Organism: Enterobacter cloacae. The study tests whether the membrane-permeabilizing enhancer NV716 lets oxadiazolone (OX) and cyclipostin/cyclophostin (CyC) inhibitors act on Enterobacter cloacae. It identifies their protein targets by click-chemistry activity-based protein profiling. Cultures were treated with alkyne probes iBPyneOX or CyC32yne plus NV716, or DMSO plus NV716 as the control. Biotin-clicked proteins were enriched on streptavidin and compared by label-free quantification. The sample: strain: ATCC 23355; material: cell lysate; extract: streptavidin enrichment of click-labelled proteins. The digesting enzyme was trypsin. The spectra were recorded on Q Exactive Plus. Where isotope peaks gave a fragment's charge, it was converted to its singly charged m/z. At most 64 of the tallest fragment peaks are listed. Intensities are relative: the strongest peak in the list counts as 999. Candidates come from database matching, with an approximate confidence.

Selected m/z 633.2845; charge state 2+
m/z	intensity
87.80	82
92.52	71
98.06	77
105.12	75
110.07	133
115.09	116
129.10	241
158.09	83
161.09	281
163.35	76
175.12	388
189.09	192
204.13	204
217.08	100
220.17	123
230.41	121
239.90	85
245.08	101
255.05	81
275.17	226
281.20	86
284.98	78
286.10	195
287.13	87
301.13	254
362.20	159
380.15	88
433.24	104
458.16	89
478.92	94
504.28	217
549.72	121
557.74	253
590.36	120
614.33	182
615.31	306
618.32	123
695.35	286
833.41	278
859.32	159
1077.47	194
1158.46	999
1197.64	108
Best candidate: TSDETNNAASAGK [99%]
Mods: none | Chemical formula: C48H80N16O24 | Mass error: +1.0 ppm | Matched intensity: 34% | Backbone bonds with an ion: 8 of 12 | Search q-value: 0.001 | Source protein: Catalase-peroxidase (katG, A0A7H8UBD6) | Location: 3-15 | Observed mass: 1264.554 Da | Order not shown by the fragments: T1-S2, D3-E4, T5-N6, G12-K13
Fragment assignments:
129.10 → y1-H2O
161.09 → a2
189.09 → b2
204.13 → y2
275.17 → y3
286.10 → b3-H2O
287.13 → ASAG internal
362.20 → y4
433.24 → y5
504.28 → y6
618.32 → y7
833.41 → y9
1077.47 → y11